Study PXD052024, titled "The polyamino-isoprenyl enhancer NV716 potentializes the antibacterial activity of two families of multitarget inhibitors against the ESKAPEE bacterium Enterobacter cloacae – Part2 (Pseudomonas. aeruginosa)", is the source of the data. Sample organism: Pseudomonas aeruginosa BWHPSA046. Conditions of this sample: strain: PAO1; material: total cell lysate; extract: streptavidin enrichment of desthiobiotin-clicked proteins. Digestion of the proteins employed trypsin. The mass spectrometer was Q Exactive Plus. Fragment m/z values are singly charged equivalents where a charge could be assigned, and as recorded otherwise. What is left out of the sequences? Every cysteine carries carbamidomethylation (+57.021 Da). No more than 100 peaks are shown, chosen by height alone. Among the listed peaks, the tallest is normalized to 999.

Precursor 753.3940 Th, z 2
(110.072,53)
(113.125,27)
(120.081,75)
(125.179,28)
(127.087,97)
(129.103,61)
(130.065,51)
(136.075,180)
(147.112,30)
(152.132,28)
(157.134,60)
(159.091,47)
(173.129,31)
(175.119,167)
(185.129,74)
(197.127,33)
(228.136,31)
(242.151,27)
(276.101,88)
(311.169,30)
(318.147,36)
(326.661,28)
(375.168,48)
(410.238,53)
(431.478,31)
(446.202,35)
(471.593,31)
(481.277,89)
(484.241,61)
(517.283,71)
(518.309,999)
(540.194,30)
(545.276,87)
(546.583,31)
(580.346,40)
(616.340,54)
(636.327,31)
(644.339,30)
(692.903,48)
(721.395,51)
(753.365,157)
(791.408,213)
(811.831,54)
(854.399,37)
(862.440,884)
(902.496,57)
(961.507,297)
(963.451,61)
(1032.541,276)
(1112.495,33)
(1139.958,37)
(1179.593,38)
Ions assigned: 175.119 = y1 +R; 518.309 = y4 +PFV; 791.408 = y7 +SAD; 862.440 = y8 +A; 961.507 = y9 +V; 1032.541 = y10 +A; 1179.593 = y11 +M[Oxidation]; 545.276 = b6; 644.339 = b7 +V; 410.238 = b5-CH4SO; 481.277 = b6-CH4SO; 580.346 = b7-CH4SO; 129.103 = a2; 517.283 = a6; 721.395 = p-CH4SO^2; 228.136 = internal-GLG; 242.151 = internal-AVA; 276.101 = internal-GM[Oxidation]A; 318.147 = internal-LGM[Oxidation]; 375.168 = internal-GLGM[Oxidation]; 120.081 = F immonium
Plausible peptides:
* VGLGM[Oxidation]AVASADPFVR (confident, 99%)
Formula: C66H108N18O20S; Intensity explained: 70%; Bond coverage: 7 of 14; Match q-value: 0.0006; Measured neutral mass: 1504.773 Da